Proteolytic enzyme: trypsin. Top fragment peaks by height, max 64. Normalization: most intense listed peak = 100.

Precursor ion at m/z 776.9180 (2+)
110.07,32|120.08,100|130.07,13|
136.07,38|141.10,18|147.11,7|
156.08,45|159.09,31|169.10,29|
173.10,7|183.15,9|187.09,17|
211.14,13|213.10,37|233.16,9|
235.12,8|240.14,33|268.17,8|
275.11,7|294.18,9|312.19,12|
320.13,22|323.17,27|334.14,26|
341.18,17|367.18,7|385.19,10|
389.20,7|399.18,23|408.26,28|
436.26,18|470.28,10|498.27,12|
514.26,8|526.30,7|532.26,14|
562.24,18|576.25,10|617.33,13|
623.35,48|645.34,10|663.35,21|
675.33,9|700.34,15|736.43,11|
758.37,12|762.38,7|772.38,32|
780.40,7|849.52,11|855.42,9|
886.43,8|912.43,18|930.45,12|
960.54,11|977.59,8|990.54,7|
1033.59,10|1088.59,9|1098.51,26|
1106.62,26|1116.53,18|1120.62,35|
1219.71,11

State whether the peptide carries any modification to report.
No modification to report.

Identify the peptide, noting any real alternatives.
DAFIEQLLPHLEK (confidence 99%)

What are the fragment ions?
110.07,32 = imm. H|120.08,100 = imm. F|130.07,13 = unknown|
136.07,38 = unknown|141.10,18 = unknown|147.11,7 = y1|
156.08,45 = unknown|159.09,31 = unknown|169.10,29 = unknown|
173.10,7 = unknown|183.15,9 = unknown|187.09,17 = unknown|
211.14,13 = unknown|213.10,37 = unknown|233.16,9 = unknown|
235.12,8 = unknown|240.14,33 = unknown|268.17,8 = unknown|
275.11,7 = unknown|294.18,9 = unknown|312.19,12 = unknown|
320.13,22 = unknown|323.17,27 = unknown|334.14,26 = b3|
341.18,17 = unknown|367.18,7 = unknown|385.19,10 = unknown|
389.20,7 = unknown|399.18,23 = unknown|408.26,28 = unknown|
436.26,18 = unknown|470.28,10 = unknown|498.27,12 = unknown|
514.26,8 = unknown|526.30,7 = y4|532.26,14 = unknown|
562.24,18 = unknown|576.25,10 = unknown|617.33,13 = unknown|
623.35,48 = y5|645.34,10 = unknown|663.35,21 = unknown|
675.33,9 = unknown|700.34,15 = unknown|736.43,11 = y6|
758.37,12 = unknown|762.38,7 = unknown|772.38,32 = unknown|
780.40,7 = unknown|849.52,11 = y7|855.42,9 = unknown|
886.43,8 = unknown|912.43,18 = unknown|930.45,12 = unknown|
960.54,11 = y8-NH3|977.59,8 = y8|990.54,7 = unknown|
1033.59,10 = unknown|1088.59,9 = unknown|1098.51,26 = unknown|
1106.62,26 = y9|1116.53,18 = unknown|1120.62,35 = unknown|
1219.71,11 = y10

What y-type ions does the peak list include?
y1, y4, y5, y6, y7, y8, y9 and y10.

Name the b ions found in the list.
b3.

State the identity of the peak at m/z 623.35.
The ion y5 gives the peak at m/z 623.35; it corresponds to the last 5 residues (PHLEK), charge 1+.

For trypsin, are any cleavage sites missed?
Zero.